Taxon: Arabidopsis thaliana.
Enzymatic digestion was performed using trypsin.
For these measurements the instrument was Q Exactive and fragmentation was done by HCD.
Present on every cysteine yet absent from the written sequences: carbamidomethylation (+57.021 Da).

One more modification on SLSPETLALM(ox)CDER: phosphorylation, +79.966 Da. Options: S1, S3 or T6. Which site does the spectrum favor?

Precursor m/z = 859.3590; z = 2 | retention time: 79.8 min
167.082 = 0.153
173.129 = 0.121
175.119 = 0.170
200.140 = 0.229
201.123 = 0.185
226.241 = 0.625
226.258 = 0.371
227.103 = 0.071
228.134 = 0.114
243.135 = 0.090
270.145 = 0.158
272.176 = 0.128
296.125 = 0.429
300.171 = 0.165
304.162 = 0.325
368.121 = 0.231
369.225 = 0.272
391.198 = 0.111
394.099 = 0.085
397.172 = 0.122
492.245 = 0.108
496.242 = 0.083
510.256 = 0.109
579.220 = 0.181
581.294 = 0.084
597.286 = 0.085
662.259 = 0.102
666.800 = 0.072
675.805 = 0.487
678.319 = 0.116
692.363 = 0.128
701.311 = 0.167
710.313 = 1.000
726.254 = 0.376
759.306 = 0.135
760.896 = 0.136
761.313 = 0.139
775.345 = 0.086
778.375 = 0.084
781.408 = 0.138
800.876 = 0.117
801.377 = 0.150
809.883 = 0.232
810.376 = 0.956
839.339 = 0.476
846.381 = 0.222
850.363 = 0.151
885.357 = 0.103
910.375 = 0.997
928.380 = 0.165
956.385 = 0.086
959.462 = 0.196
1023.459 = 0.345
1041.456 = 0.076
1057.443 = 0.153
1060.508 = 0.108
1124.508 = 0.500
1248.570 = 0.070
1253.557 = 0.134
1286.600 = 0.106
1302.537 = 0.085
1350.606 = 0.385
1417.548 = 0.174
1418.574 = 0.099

SLS(ph)PETLALM(ox)CDER, modified at S3. Putting the modification on S3 matches b2 at 201.123 and y12 2+ at 759.306; putting it on S1 does not. The fragment evidence, y11 2+ at 675.805, y9 at 1124.508 and y11 at 1350.606, agrees with S3 but not with T6.

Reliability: almost certain
Peak annotations: y1 +R 175.119 | y2 +E 304.162 | y4 +CD 579.220 | y5 +M(ox) 726.254 | y6 +L 839.339 | y7 +A 910.375 | y8 +L 1023.459 | y9 +T 1124.508 | y10 +E 1253.557 | y11 +P 1350.606 | y11 2+ 675.805 | y12 2+ +S(ph) 759.306 | b2 +SL 201.123 | b3 +S(ph) 368.121 | y5-CH4SO 662.259 | y6-CH4SO 775.345 | y7-CH4SO 846.381 | y8-CH4SO 959.462 | y9-CH4SO 1060.508 | y11-CH4SO 1286.600 | y11-H2O 2+ 666.800 | y12-H3PO4 2+ 710.313 | b3-H3PO4 270.145 | b5-H3PO4 496.242 | b6-H3PO4 597.286 | b8-H3PO4 781.408 | a2 173.129 | p-H3PO4 2+ 810.376 | p-H2O 2+ 850.363 | int(PE) 227.103 | int(S(ph)PE) 394.099